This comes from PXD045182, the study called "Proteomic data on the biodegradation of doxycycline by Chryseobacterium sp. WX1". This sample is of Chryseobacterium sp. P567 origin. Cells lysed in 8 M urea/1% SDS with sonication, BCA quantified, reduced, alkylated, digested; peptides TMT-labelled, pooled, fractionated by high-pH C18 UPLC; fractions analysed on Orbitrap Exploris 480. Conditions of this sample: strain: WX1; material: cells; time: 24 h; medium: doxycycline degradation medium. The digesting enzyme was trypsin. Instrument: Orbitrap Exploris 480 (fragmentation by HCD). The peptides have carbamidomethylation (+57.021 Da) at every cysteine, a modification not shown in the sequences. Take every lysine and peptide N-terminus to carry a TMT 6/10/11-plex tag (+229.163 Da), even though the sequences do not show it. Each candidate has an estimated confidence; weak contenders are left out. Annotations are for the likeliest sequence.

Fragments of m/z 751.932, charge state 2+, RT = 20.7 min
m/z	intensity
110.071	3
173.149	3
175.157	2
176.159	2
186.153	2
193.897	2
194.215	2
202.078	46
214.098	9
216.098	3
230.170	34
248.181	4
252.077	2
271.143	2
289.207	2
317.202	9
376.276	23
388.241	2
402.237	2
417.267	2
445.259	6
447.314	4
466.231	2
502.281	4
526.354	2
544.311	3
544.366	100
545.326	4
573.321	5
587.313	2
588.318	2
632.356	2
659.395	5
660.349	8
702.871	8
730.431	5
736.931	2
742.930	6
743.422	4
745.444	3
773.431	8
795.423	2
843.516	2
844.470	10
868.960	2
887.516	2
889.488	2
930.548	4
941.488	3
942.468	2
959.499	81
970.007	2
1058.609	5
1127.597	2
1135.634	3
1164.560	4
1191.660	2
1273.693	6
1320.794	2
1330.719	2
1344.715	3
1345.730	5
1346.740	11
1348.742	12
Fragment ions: 544.366 is y3, 959.499 is b8, 230.170 is cleaved tag, 376.276 is y1, 844.470 is b7, 317.202 is b1, 660.349 is b5, 773.431 is b6, 445.259 is b2, 742.930 is p-H2O++, 659.395 is y4, 730.431 is y5, 573.321 is b4, 1058.609 is y9, 743.422 is p-NH3++, 930.548 is y7, 447.314 is y2, 545.326 is a4, 502.281 is b3, 745.444 is a6, 216.098 is internal GAS, 941.488 is b8-H2O, 1127.597 is b10, 289.207 is a1, 942.468 is b8-NH3, 843.516 is y6, 417.267 is a2, 526.354 is y3-H2O, 632.356 is a5
Putative IDs: {"SQGASLADPAK": "99%"}
Molecular formula: C59[13C]8H113N15[15N]2O21
Calculated mass: 1501.8506 Da
Intensity explained: 69%
Neutral mass: 1501.849 Da
Termini: one end was not made by the enzyme
Residues whose order the peaks leave open: none